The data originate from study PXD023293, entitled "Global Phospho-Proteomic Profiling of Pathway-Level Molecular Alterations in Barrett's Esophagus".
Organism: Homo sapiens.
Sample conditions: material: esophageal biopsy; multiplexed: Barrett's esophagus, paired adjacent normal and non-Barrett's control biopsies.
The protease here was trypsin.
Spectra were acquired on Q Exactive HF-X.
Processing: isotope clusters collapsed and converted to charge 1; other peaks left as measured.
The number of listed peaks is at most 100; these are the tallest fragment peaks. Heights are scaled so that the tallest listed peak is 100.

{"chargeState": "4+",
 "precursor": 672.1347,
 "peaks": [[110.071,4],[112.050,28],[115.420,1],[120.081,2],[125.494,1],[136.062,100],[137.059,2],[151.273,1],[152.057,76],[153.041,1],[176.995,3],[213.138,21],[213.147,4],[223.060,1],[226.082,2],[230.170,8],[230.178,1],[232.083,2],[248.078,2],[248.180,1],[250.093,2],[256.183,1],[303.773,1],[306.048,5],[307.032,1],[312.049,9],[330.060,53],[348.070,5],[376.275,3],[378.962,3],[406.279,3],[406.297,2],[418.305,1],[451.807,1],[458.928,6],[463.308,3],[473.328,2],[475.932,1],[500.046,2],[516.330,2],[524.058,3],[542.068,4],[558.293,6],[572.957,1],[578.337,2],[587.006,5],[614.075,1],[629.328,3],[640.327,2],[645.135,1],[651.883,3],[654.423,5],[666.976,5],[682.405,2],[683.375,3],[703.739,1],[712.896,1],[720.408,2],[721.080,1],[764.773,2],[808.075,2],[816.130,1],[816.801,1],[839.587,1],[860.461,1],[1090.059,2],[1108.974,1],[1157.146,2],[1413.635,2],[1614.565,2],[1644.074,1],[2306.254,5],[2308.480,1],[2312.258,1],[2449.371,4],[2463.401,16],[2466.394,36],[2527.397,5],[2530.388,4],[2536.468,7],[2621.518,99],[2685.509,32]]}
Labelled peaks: 376.275 y1 | 463.308 y2 | 578.337 y3 | 451.807 b4++ | 516.330 b5++ | 2685.509 p | 230.170 cleaved tag
Best hit: [TMT6plex]-TTIK[TMT6plex]EISM[Oxidation]QK[TMT6plex]EDDSK[TMT6plex]
ID confidence: 0.90
Modified residues: a TMT 6/10/11-plex tag on the N-terminus, a TMT 6/10/11-plex tag on K4, oxidation on M8, a TMT 6/10/11-plex tag on K10 and a TMT 6/10/11-plex tag on K15; Molecular formula: C104[13C]16H205N23[15N]4O38S; Theoretical neutral mass: 2684.5078 Da; Mass error: +0.7 ppm; Explained intensity: 8%; Bonds covered: 5 of 14; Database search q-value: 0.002; Protein: Desmoplakin (DSP, P15924); Species: Homo sapiens; Measured neutral mass: 2684.510 Da; Stretches of unproven order: T1-K4, I6-D12